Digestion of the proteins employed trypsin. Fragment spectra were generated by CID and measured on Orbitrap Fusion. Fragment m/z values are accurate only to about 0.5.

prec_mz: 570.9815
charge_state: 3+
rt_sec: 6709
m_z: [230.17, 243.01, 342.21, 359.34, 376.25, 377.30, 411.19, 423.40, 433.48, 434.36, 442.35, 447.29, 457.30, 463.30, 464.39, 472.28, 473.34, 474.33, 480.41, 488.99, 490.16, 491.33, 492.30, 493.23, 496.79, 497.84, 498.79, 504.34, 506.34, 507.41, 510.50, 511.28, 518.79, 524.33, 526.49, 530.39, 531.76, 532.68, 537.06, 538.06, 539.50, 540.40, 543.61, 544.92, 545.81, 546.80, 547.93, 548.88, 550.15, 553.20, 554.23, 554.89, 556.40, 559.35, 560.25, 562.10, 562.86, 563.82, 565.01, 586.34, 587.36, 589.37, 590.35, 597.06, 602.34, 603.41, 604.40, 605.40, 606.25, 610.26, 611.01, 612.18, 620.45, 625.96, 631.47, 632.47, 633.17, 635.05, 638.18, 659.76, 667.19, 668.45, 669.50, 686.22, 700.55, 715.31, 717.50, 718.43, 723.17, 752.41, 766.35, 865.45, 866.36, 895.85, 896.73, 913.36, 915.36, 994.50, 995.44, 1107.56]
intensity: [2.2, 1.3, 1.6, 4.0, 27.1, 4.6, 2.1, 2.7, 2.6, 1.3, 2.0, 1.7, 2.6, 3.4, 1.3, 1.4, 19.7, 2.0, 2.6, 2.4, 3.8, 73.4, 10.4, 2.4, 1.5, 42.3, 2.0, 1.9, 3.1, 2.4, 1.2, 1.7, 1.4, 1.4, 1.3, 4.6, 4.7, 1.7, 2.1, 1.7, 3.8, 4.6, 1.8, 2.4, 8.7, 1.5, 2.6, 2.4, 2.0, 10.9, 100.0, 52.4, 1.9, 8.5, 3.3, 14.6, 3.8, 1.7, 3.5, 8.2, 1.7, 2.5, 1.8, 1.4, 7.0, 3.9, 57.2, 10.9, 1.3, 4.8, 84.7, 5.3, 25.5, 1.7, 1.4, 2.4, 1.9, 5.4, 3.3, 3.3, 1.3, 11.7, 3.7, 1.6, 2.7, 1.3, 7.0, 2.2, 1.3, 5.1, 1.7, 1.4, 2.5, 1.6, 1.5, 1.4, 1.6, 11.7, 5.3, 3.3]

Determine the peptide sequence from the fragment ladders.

The precursor appears at m/z 570.9815 with charge 3+; its neutral mass is 1709.923 Da.

Starting from water plus a proton (19.018), the y series reads from the C-terminus:
y1 376.25: +357.23 = K(+229.16)
y2 491.33: +115.08 = D
y3 604.40: +113.07 = L/I
y4 717.50: +113.10 = L/I
Last y ion to MH+: 993.43 = a stretch that the mass alone does not identify

b series (read from the N-terminus; start 1.007, a proton):
b(n) 589.37: +588.36 = a stretch that the mass alone does not identify
b(n) 752.41: +163.04 = Y
b(n) 866.36: +113.95 = N
b(n) 994.50: +128.14 = Q
b(n) 1107.56: +113.06 = L/I
Delta mass, final b ion to full peptide (MH+ minus water): 585.36 = a stretch that the mass alone does not identify

Together the steps give [gap 588.36]YNQLLDK[TMT6plex], with each open stretch written as its mass. I and L are not distinguished.

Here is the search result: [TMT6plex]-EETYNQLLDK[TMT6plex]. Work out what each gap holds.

588.36 Da is [TMT6plex]-EET, whose residues add up to 588.296.
Peptide mass: 1709.924 Da (calculated).

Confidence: secure, 99%
Marked peaks:
376.25 y1
491.33 y2
604.40 y3
717.50 y4
423.40 y5^2
480.41 y6^2
562.10 y7^2
589.37 b3
752.41 b4
866.36 b5
994.50 b6
497.84 b6^2
1107.56 b7
554.23 b7^2
611.01 b8^2
473.34 y2-18
586.34 y3-18
377.30 y1 isotope
492.30 y2 isotope
587.36 y3-18 isotope
605.40 y3 isotope
718.43 y4 isotope
995.44 b6 isotope